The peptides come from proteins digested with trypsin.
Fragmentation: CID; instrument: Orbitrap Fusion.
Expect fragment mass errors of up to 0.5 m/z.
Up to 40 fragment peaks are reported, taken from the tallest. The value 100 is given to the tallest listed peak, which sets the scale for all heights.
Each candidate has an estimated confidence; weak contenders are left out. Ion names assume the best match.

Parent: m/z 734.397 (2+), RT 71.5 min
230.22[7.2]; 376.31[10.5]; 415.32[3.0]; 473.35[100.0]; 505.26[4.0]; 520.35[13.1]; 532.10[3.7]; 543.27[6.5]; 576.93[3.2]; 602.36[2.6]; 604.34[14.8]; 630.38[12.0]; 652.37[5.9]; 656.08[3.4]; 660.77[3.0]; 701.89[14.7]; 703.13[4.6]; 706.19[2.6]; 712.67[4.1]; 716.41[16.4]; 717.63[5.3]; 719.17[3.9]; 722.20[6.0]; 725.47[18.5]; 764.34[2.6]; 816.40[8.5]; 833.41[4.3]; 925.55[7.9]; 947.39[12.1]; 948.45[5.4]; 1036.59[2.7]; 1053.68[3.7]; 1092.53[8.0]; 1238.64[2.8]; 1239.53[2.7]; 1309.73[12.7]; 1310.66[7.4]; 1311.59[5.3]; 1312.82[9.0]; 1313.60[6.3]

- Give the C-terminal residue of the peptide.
  Lysine, i.e. K.

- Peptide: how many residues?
  The peptide has 10 residues.

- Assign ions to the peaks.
  y1 at 376.31, y2 at 505.26, y3 at 652.37, y6 at 925.55, y7 at 1053.68, b3 at 415.32, b4 at 543.27, b5 at 630.38, b7 at 816.40, b9 at 1092.53, y4-NH3 at 764.34, y7-NH3 at 1036.59, a5 at 602.36, precursor-H2O^2 at 725.47

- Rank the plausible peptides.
  [TMT6plex]-GGAQSGEFEK[TMT6plex] - near certain, 99%

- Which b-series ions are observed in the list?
  b3, b4, b5, b7 and b9.